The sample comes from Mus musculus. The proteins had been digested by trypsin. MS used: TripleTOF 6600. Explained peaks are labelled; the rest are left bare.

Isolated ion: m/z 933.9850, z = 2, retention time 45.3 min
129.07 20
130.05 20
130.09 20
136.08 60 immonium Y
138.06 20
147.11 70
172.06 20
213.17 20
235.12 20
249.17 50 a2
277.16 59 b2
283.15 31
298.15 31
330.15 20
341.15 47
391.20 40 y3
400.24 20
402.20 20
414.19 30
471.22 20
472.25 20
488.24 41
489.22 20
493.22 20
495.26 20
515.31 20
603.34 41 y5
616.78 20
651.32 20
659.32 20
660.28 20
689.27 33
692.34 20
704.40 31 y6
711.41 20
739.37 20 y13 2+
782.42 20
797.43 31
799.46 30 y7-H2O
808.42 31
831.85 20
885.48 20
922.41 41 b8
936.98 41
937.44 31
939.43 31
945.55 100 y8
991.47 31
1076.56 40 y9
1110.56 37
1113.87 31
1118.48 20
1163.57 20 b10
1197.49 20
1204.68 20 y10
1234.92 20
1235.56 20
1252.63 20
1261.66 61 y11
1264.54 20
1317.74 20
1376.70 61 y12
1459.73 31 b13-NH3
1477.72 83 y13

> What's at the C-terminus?
Arginine, i.e. R.

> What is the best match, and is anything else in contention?
  IYITDGQMQLTVLTDR (99%)

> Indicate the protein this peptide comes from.
Lysosomal alpha-mannosidase (Man2b1, O09159), residues 783 to 798.

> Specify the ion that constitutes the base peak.
The signal at m/z 945.55 corresponds to y8, namely the last 8 residues (QLTVLTDR), charge 1+.

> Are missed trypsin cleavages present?
Missed sites: 0.

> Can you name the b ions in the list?
b2, b8 and b10.